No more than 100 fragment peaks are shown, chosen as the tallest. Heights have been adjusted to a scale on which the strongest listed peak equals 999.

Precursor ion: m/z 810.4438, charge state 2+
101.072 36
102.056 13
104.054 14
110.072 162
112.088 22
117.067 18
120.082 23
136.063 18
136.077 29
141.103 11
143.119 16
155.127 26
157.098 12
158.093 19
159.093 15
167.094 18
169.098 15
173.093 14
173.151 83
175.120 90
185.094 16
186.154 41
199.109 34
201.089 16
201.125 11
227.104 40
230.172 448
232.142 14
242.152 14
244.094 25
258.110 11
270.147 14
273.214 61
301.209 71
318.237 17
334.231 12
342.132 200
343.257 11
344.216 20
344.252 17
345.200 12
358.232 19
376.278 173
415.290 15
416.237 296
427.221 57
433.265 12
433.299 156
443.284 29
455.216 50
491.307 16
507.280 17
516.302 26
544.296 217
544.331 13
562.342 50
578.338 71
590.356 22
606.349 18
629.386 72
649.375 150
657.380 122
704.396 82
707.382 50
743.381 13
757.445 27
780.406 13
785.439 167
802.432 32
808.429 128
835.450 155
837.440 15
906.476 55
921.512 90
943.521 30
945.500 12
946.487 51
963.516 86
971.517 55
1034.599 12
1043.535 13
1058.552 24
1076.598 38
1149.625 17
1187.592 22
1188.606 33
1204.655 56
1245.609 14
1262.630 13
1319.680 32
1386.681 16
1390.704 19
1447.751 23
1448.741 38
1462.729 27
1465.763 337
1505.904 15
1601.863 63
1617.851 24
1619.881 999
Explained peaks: 376.28 y1 +K(+229.16), 433.30 y2 +G, 562.34 y3 +E, 649.38 y4 +S, 835.45 y5 +W, 963.52 y6 +Q, 1076.60 y7 +I, 1204.66 y8 +Q, 1319.68 y9 +D, 301.21 b1 +(+229.16)-A, 416.24 b2 +D, 544.30 b3 +Q, 657.38 b4 +I, 785.44 b5 +Q, 971.52 b6 +W, 1058.55 b7 +S, 1187.59 b8 +E, 415.29 y2-H2O, 544.33 y3-H2O, 945.50 y6-H2O, 946.49 y6-NH3, 273.21 a1, 516.30 a3, 629.39 a4, 757.45 a5, 943.52 a6, 1619.88 parent, 101.07 imm Q, 102.06 imm E, 159.09 imm W, 230.17 cleaved tag
Interpretation: (+229.16)-ADQIQWSEGK(+229.16)
Chance of being right: 99%
Molecular formula: C66[13C]8H116N16[15N]2O22; Theoretical neutral mass: 1618.8721 Da; Precursor error: +0.6 ppm; Intensity explained: 59%; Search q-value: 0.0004; Protein: Isocitrate lyase (iclB, Q0K9J7); Measured neutral mass: 1618.873 Da; Residues the ladder does not order: none

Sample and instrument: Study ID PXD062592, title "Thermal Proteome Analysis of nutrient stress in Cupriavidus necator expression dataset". The sample derives from Cupriavidus necator H16. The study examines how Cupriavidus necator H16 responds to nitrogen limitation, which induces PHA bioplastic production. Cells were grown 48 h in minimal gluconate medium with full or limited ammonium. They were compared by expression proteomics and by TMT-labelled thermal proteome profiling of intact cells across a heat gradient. Experimental condition: strain: H16; material: cells. Enzyme: trypsin. MS/MS acquired on Q Exactive. Peaks come from MaxQuant's processed lists, in which most multiply charged fragments are given as 1+.